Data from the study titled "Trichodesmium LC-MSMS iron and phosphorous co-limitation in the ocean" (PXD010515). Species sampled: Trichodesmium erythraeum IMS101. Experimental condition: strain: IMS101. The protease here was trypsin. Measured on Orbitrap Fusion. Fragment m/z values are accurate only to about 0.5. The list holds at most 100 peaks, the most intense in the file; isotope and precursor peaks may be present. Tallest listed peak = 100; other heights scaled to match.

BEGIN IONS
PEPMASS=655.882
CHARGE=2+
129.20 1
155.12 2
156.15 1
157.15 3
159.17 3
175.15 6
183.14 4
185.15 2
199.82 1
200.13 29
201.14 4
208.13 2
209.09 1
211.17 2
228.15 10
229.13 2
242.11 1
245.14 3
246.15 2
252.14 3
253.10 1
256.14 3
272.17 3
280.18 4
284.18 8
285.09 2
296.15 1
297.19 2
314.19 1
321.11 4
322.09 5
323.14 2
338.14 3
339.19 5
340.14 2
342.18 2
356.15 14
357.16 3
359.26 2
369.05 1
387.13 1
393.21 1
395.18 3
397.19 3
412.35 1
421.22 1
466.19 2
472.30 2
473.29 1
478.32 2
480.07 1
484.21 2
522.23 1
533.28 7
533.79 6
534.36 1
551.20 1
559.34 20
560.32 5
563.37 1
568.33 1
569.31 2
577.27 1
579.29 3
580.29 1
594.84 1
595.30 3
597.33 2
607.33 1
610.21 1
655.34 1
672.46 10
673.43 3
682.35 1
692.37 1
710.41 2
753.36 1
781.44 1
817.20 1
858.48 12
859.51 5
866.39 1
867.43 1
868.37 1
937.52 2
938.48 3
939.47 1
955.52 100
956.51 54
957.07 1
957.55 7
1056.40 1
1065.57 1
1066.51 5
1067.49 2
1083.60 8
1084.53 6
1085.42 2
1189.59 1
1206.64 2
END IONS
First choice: NLQPWISLLAR (99%)
Theoretical neutral mass: 1309.7507 Da; Explained intensity: 69%; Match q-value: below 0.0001; From protein: DoxX (Tery_2645, Q111I4); Residues the ladder does not order: N1-L2, S7-L8
Peak annotations:
- y1, 175.15
- y2, 246.15
- y3, 359.26
- y5, 559.34
- y5++, 280.18
- y6, 672.46
- y7, 858.48
- y8, 955.52
- y8++, 478.32
- y9, 1083.60
- b2, 228.15
- b3, 356.15
- y1-H2O, 157.15
- y8-H2O, 937.52
- y8-NH3, 938.48
- y9-NH3, 1066.51
- b3-H2O, 338.14
- b3-NH3, 339.19
- a2, 200.13
- Imm-W, 159.17
- b3 iso1, 357.16
- y5 iso1, 560.32
- y6 iso1, 673.43
- y7 iso1, 859.51
- y8-NH3 iso1, 939.47
- y8 iso1, 956.51
- y9-NH3 iso1, 1067.49
- y9 iso1, 1084.53